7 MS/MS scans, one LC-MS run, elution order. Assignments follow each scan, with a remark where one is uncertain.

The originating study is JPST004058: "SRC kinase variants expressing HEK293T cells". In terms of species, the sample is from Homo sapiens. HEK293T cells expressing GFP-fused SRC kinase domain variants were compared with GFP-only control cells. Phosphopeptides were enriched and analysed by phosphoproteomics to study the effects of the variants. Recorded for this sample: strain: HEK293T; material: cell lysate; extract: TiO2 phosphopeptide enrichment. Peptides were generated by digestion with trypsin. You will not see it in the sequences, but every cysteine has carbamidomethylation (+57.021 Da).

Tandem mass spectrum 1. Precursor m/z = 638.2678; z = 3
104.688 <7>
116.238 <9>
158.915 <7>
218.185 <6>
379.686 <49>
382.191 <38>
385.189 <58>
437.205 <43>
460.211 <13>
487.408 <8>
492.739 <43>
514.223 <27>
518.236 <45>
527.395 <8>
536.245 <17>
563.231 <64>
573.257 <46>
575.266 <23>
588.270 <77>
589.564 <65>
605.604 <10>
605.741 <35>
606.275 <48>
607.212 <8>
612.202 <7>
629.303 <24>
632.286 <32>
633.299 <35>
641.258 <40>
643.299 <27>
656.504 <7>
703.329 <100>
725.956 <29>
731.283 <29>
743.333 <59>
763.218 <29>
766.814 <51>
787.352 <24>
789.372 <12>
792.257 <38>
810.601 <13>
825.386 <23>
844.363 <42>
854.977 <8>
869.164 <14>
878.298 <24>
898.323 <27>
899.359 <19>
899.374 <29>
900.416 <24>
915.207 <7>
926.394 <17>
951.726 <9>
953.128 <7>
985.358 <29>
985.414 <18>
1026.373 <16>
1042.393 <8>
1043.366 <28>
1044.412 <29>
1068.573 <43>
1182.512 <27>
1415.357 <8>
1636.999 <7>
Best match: KNSS[Phospho]DQSASGPAAGGHHQP (prob. 55%) / KNS[Phospho]SDQSASGPAAGGHHQP (prob. 35%) / KNSSDQS[Phospho]ASGPAAGGHHQP (prob. 5%)
The fragments leave the site open.
From protein: Prospero homeobox protein 1 (PROX1, Q92786) | Species: Homo sapiens
Assignments (best match):
104.688 <7> unknown
116.238 <9> unknown
158.915 <7> unknown
218.185 <6> unknown
379.686 <49> unknown
382.191 <38> unknown
385.189 <58> unknown
437.205 <43> unknown
460.211 <13> unknown
487.408 <8> unknown
492.739 <43> unknown
514.223 <27> b5-H3PO4+
518.236 <45> unknown
527.395 <8> unknown
536.245 <17> unknown
563.231 <64> unknown
573.257 <46> unknown
575.266 <23> y5+
588.270 <77> unknown
589.564 <65> unknown
605.604 <10> p-H3PO4+++
605.741 <35> b12++
606.275 <48> unknown
607.212 <8> unknown
612.202 <7> b5+
629.303 <24> unknown
632.286 <32> y6+
633.299 <35> unknown
641.258 <40> b13++
643.299 <27> unknown
656.504 <7> unknown
703.329 <100> y7+
725.956 <29> unknown
731.283 <29> unknown
743.333 <59> y16-H3PO4++
763.218 <29> unknown
766.814 <51> b16++
787.352 <24> unknown
789.372 <12> unknown
792.257 <38> unknown
810.601 <13> unknown
825.386 <23> unknown
844.363 <42> unknown
854.977 <8> unknown
869.164 <14> unknown
878.298 <24> unknown
898.323 <27> b8+
899.359 <19> unknown
899.374 <29> b18++
900.416 <24> unknown
915.207 <7> unknown
926.394 <17> unknown
951.726 <9> unknown
953.128 <7> unknown
985.358 <29> b9+
985.414 <18> unknown
1026.373 <16> unknown
1042.393 <8> b10+
1043.366 <28> unknown
1044.412 <29> unknown
1068.573 <43> unknown
1182.512 <27> unknown
1415.357 <8> unknown
1636.999 <7> unknown

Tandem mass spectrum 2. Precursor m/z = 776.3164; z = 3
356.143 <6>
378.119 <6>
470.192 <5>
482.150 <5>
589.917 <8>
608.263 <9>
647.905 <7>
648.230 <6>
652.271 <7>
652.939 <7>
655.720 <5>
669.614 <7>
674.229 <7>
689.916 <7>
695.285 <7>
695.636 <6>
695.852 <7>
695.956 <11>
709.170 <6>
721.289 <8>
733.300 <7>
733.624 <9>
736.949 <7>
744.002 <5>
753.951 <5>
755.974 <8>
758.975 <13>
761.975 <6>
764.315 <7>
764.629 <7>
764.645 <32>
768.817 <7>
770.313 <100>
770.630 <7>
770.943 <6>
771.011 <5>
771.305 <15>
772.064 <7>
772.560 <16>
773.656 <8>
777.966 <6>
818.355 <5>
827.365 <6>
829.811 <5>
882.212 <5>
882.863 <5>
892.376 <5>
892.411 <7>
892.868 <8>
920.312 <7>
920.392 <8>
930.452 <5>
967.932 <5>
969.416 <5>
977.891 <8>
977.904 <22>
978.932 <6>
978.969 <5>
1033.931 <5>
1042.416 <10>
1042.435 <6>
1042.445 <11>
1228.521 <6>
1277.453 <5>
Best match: ENEN[Deamidated]GEY[Phospho]TEHLHSASCQIK (prob. 45%)
Assignments:
356.143 <6> unknown
378.119 <6> unknown
470.192 <5> unknown
482.150 <5> unknown
589.917 <8> unknown
608.263 <9> unknown
647.905 <7> unknown
648.230 <6> unknown
652.271 <7> y16+++
652.939 <7> unknown
655.720 <5> unknown
669.614 <7> unknown
674.229 <7> b6+
689.916 <7> unknown
695.285 <7> y17+++
695.636 <6> unknown
695.852 <7> unknown
695.956 <11> unknown
709.170 <6> unknown
721.289 <8> unknown
733.300 <7> y18+++
733.624 <9> unknown
736.949 <7> unknown
744.002 <5> unknown
753.951 <5> unknown
755.974 <8> unknown
758.975 <13> unknown
761.975 <6> unknown
764.315 <7> unknown
764.629 <7> unknown
764.645 <32> unknown
768.817 <7> unknown
770.313 <100> p-H2O+++
770.630 <7> p-NH3+++
770.943 <6> unknown
771.011 <5> unknown
771.305 <15> unknown
772.064 <7> unknown
772.560 <16> unknown
773.656 <8> unknown
777.966 <6> unknown
818.355 <5> y13-H2O++
827.365 <6> y13++
829.811 <5> unknown
882.212 <5> unknown
882.863 <5> y14-H2O++
892.376 <5> unknown
892.411 <7> unknown
892.868 <8> unknown
920.312 <7> unknown
920.392 <8> y15++
930.452 <5> y8+
967.932 <5> unknown
969.416 <5> unknown
977.891 <8> unknown
977.904 <22> y16++
978.932 <6> unknown
978.969 <5> unknown
1033.931 <5> y17-NH3++
1042.416 <10> y17++
1042.435 <6> unknown
1042.445 <11> unknown
1228.521 <6> unknown
1277.453 <5> unknown

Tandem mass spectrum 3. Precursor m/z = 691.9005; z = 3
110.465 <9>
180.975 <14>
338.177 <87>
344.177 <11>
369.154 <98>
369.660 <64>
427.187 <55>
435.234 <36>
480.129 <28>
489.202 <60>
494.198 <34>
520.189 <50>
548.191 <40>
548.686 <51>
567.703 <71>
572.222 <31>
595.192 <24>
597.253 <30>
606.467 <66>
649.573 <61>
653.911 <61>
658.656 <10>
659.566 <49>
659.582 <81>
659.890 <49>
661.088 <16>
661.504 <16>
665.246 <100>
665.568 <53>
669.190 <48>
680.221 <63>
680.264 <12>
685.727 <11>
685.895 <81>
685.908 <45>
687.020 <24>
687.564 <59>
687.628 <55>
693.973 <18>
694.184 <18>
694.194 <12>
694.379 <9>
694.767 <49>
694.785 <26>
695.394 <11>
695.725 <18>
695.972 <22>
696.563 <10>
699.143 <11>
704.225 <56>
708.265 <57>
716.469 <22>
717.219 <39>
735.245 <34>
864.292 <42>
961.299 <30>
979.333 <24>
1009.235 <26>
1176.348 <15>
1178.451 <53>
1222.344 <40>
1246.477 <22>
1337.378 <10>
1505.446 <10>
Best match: GY[Phospho]DRYEDY[Phospho]DY[Phospho]RYR (prob. 35%) / GYDRY[Phospho]EDY[Phospho]DY[Phospho]RYR (prob. 25%) / GY[Phospho]DRYEDY[Phospho]DYRY[Phospho]R (prob. 20%) / GYDRY[Phospho]EDY[Phospho]DYRY[Phospho]R (prob. 15%)
The fragments leave the site open.
From protein: Transformer-2 protein homolog alpha (TRA2A, Q13595) | Species: Homo sapiens
Assignments (best match):
110.465 <9> unknown
180.975 <14> unknown
338.177 <87> y2+
344.177 <11> unknown
369.154 <98> y4++
369.660 <64> unknown
427.187 <55> unknown
435.234 <36> unknown
480.129 <28> unknown
489.202 <60> unknown
494.198 <34> unknown
520.189 <50> unknown
548.191 <40> y6++
548.686 <51> unknown
567.703 <71> unknown
572.222 <31> unknown
595.192 <24> unknown
597.253 <30> unknown
606.467 <66> unknown
649.573 <61> unknown
653.911 <61> unknown
658.656 <10> unknown
659.566 <49> unknown
659.582 <81> unknown
659.890 <49> unknown
661.088 <16> unknown
661.504 <16> unknown
665.246 <100> unknown
665.568 <53> unknown
669.190 <48> b9++
680.221 <63> unknown
680.264 <12> unknown
685.727 <11> unknown
685.895 <81> p-H2O+++
685.908 <45> unknown
687.020 <24> unknown
687.564 <59> unknown
687.628 <55> unknown
693.973 <18> unknown
694.184 <18> unknown
694.194 <12> unknown
694.379 <9> unknown
694.767 <49> unknown
694.785 <26> unknown
695.394 <11> unknown
695.725 <18> unknown
695.972 <22> unknown
696.563 <10> unknown
699.143 <11> unknown
704.225 <56> unknown
708.265 <57> unknown
716.469 <22> unknown
717.219 <39> unknown
735.245 <34> b5+
864.292 <42> b6+
961.299 <30> b7-H2O+
979.333 <24> b7+
1009.235 <26> unknown
1176.348 <15> unknown
1178.451 <53> unknown
1222.344 <40> b8+
1246.477 <22> unknown
1337.378 <10> b9+
1505.446 <10> unknown

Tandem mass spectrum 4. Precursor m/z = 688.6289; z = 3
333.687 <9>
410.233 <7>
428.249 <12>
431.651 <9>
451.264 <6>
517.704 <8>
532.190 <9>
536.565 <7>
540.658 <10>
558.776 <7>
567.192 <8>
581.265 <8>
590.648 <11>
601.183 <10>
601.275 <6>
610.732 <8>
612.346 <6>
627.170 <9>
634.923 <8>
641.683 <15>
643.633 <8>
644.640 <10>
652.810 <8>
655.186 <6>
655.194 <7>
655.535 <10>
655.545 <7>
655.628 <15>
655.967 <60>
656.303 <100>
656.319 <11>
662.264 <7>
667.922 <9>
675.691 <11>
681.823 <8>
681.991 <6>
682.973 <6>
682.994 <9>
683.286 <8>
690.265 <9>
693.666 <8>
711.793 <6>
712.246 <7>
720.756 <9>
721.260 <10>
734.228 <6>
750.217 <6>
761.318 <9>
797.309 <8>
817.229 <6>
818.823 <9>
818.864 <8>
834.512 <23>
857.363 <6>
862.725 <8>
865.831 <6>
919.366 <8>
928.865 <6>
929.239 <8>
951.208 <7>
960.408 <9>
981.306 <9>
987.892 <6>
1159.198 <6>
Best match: S[Phospho]RS[Phospho]QSRSNS[Phospho]PLPVPPSK (prob. 20%) / S[Phospho]RSQS[Phospho]RSNS[Phospho]PLPVPPSK (prob. 15%) / SRS[Phospho]QS[Phospho]RSNS[Phospho]PLPVPPSK (prob. 10%) / S[Phospho]RSQSRS[Phospho]NS[Phospho]PLPVPPSK (prob. 5%)
The fragments leave the site open.
Assignments (best match):
333.687 <9> unknown
410.233 <7> y4-H2O+
428.249 <12> y4+
431.651 <9> b6++
451.264 <6> unknown
517.704 <8> unknown
532.190 <9> b8++
536.565 <7> unknown
540.658 <10> unknown
558.776 <7> unknown
567.192 <8> unknown
581.265 <8> unknown
590.648 <11> unknown
601.183 <10> unknown
601.275 <6> unknown
610.732 <8> unknown
612.346 <6> unknown
627.170 <9> unknown
634.923 <8> unknown
641.683 <15> unknown
643.633 <8> unknown
644.640 <10> unknown
652.810 <8> unknown
655.186 <6> unknown
655.194 <7> unknown
655.535 <10> unknown
655.545 <7> unknown
655.628 <15> unknown
655.967 <60> p-H3PO4+++
656.303 <100> p-H3PO4+++ M+1
656.319 <11> unknown
662.264 <7> unknown
667.922 <9> unknown
675.691 <11> unknown
681.823 <8> unknown
681.991 <6> unknown
682.973 <6> unknown
682.994 <9> unknown
683.286 <8> unknown
690.265 <9> unknown
693.666 <8> unknown
711.793 <6> unknown
712.246 <7> b11-NH3++
720.756 <9> b11++
721.260 <10> b11++ M+1
734.228 <6> unknown
750.217 <6> unknown
761.318 <9> unknown
797.309 <8> unknown
817.229 <6> unknown
818.823 <9> b13++
818.864 <8> unknown
834.512 <23> y8+
857.363 <6> unknown
862.725 <8> unknown
865.831 <6> unknown
919.366 <8> unknown
928.865 <6> unknown
929.239 <8> unknown
951.208 <7> unknown
960.408 <9> unknown
981.306 <9> unknown
987.892 <6> unknown
1159.198 <6> unknown

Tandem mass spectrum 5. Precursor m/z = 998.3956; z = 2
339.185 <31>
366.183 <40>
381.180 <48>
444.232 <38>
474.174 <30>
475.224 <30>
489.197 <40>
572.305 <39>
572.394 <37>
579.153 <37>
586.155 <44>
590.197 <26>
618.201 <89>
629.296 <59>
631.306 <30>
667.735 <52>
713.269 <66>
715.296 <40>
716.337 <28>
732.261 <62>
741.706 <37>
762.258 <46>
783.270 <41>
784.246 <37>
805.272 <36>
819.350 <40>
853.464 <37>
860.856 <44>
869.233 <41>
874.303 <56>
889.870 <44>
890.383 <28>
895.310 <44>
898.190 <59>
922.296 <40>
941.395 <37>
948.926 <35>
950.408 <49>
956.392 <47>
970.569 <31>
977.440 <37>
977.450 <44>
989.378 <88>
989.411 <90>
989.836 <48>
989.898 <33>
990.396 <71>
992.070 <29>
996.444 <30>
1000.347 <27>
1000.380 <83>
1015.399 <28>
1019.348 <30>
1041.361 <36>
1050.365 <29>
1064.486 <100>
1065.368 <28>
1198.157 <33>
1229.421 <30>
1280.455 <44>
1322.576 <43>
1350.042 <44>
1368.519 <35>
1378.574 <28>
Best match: SMGVY[Phospho]GQESGGFSGPGENR (prob. 65%)
Assignments:
339.185 <31> unknown
366.183 <40> unknown
381.180 <48> unknown
444.232 <38> unknown
474.174 <30> unknown
475.224 <30> y4+
489.197 <40> unknown
572.305 <39> unknown
572.394 <37> unknown
579.153 <37> unknown
586.155 <44> unknown
590.197 <26> unknown
618.201 <89> b5+
629.296 <59> y6+
631.306 <30> unknown
667.735 <52> unknown
713.269 <66> unknown
715.296 <40> unknown
716.337 <28> y7+
732.261 <62> unknown
741.706 <37> unknown
762.258 <46> unknown
783.270 <41> unknown
784.246 <37> unknown
805.272 <36> unknown
819.350 <40> unknown
853.464 <37> unknown
860.856 <44> y16++
869.233 <41> unknown
874.303 <56> unknown
889.870 <44> unknown
890.383 <28> unknown
895.310 <44> unknown
898.190 <59> unknown
922.296 <40> unknown
941.395 <37> unknown
948.926 <35> unknown
950.408 <49> unknown
956.392 <47> unknown
970.569 <31> unknown
977.440 <37> y10+
977.450 <44> unknown
989.378 <88> p-H2O++
989.411 <90> unknown
989.836 <48> unknown
989.898 <33> p-NH3++
990.396 <71> p-NH3++ M+1
992.070 <29> unknown
996.444 <30> unknown
1000.347 <27> unknown
1000.380 <83> unknown
1015.399 <28> unknown
1019.348 <30> b9+
1041.361 <36> unknown
1050.365 <29> unknown
1064.486 <100> y11+
1065.368 <28> unknown
1198.157 <33> unknown
1229.421 <30> unknown
1280.455 <44> b12+
1322.576 <43> unknown
1350.042 <44> unknown
1368.519 <35> unknown
1378.574 <28> y14+

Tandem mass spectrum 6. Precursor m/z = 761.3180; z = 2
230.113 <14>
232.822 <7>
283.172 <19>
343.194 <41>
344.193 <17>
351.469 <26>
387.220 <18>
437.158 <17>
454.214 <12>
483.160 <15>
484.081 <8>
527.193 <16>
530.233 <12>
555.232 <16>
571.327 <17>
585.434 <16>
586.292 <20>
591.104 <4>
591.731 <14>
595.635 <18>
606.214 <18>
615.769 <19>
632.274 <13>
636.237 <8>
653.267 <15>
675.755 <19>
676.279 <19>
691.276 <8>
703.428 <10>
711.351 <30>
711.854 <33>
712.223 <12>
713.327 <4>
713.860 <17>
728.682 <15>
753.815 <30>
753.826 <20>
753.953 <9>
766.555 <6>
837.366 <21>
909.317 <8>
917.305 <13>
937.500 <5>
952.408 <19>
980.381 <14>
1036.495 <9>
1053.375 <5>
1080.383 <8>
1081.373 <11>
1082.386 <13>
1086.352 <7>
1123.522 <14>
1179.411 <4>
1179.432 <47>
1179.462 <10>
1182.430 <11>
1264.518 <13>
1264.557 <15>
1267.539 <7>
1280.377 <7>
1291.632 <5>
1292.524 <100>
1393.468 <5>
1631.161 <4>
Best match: REDESY[Phospho]GYVLPN (prob. 50%)
Assignments:
230.113 <14> y2+
232.822 <7> unknown
283.172 <19> unknown
343.194 <41> y3+
344.193 <17> unknown
351.469 <26> unknown
387.220 <18> unknown
437.158 <17> unknown
454.214 <12> unknown
483.160 <15> unknown
484.081 <8> unknown
527.193 <16> unknown
530.233 <12> unknown
555.232 <16> unknown
571.327 <17> unknown
585.434 <16> unknown
586.292 <20> unknown
591.104 <4> unknown
591.731 <14> unknown
595.635 <18> unknown
606.214 <18> unknown
615.769 <19> unknown
632.274 <13> unknown
636.237 <8> unknown
653.267 <15> unknown
675.755 <19> unknown
676.279 <19> unknown
691.276 <8> unknown
703.428 <10> unknown
711.351 <30> unknown
711.854 <33> unknown
712.223 <12> unknown
713.327 <4> unknown
713.860 <17> unknown
728.682 <15> unknown
753.815 <30> unknown
753.826 <20> unknown
753.953 <9> unknown
766.555 <6> unknown
837.366 <21> unknown
909.317 <8> unknown
917.305 <13> b7+
937.500 <5> unknown
952.408 <19> unknown
980.381 <14> unknown
1036.495 <9> unknown
1053.375 <5> unknown
1080.383 <8> b8+
1081.373 <11> unknown
1082.386 <13> unknown
1086.352 <7> unknown
1123.522 <14> unknown
1179.411 <4> unknown
1179.432 <47> b9+
1179.462 <10> unknown
1182.430 <11> unknown
1264.518 <13> a10+
1264.557 <15> unknown
1267.539 <7> unknown
1280.377 <7> unknown
1291.632 <5> unknown
1292.524 <100> b10+
1393.468 <5> unknown
1631.161 <4> unknown

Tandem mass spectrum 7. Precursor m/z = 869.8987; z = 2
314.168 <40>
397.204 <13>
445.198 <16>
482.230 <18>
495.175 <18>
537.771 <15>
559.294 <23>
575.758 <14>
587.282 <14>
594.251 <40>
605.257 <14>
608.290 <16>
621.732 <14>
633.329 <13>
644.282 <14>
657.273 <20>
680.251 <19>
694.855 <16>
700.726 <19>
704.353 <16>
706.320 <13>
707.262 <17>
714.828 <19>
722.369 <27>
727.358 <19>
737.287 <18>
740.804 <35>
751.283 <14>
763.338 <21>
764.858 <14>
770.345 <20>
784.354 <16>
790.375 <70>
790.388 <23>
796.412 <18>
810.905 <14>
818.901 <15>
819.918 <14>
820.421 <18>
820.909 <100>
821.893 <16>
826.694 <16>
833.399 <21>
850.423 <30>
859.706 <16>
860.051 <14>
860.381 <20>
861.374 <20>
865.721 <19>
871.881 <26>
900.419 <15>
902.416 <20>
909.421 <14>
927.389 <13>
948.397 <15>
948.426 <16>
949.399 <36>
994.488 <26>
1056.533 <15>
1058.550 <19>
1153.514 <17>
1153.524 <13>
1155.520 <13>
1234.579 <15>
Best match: LVDS[Phospho]PDIQPVGTCEK picked at isotope +1 (prob. 75%)
Assignments:
314.168 <40> unknown
397.204 <13> b4-H3PO4+
445.198 <16> unknown
482.230 <18> unknown
495.175 <18> unknown
537.771 <15> unknown
559.294 <23> unknown
575.758 <14> unknown
587.282 <14> unknown
594.251 <40> y5+
605.257 <14> unknown
608.290 <16> unknown
621.732 <14> unknown
633.329 <13> unknown
644.282 <14> unknown
657.273 <20> unknown
680.251 <19> unknown
694.855 <16> unknown
700.726 <19> unknown
704.353 <16> unknown
706.320 <13> unknown
707.262 <17> b6+
714.828 <19> unknown
722.369 <27> b7-H3PO4+
727.358 <19> unknown
737.287 <18> unknown
740.804 <35> unknown
751.283 <14> unknown
763.338 <21> unknown
764.858 <14> unknown
770.345 <20> unknown
784.354 <16> unknown
790.375 <70> y7+
790.388 <23> unknown
796.412 <18> unknown
810.905 <14> unknown
818.901 <15> unknown
819.918 <14> unknown
820.421 <18> unknown
820.909 <100> unknown
821.893 <16> unknown
826.694 <16> unknown
833.399 <21> unknown
850.423 <30> b8-H3PO4+
859.706 <16> unknown
860.051 <14> unknown
860.381 <20> p-H2O++
861.374 <20> unknown
865.721 <19> unknown
871.881 <26> unknown
900.419 <15> y8-H2O+
902.416 <20> unknown
909.421 <14> unknown
927.389 <13> unknown
948.397 <15> b8+
948.426 <16> unknown
949.399 <36> b8+ M+1
994.488 <26> unknown
1056.533 <15> unknown
1058.550 <19> unknown
1153.514 <17> unknown
1153.524 <13> unknown
1155.520 <13> unknown
1234.579 <15> unknown